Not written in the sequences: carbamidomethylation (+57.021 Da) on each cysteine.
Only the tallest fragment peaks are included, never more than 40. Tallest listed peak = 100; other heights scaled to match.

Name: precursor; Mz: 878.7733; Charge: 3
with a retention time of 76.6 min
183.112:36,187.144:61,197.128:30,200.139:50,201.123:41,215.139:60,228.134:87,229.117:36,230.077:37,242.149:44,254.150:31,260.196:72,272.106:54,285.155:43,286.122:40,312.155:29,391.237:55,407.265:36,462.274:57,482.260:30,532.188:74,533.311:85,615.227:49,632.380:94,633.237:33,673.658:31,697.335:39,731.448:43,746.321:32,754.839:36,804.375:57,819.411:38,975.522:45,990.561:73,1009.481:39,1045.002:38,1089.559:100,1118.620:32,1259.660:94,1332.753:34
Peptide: ASMPGMMDTILNLGLNDEVVAAMIK
Confidence in the match: 90%
Error: +1.7 ppm
Share of listed intensity explained: 47%
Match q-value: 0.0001
Neutral mass: 2633.298 Da
Residues whose order the peaks leave open: A1-L13, G14-L15, D17-E18, I24-K25
Peak assignments: 260.196 -> y2+, 391.237 -> y3+, 462.274 -> y4+, 533.311 -> y5+, 632.380 -> y6+, 731.448 -> y7+, 975.522 -> y9+, 1089.559 -> y10+, 1259.660 -> y12+, 272.106 -> b3-H2O+, 242.149 -> int VAA, 285.155 -> int NLG, 286.122 -> int MPG, 532.188 -> int PGMMD, 633.237 -> int PGMMDT

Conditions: The analysed material came from Roseburia intestinalis L1-82. Sample details: strain: L1-82; genome: PRJNA30005; medium: YCFA with 0.5% glucose; time: mid-exponential phase. The proteins were cleaved with trypsin. Run on Q Exactive, fragmented with HCD.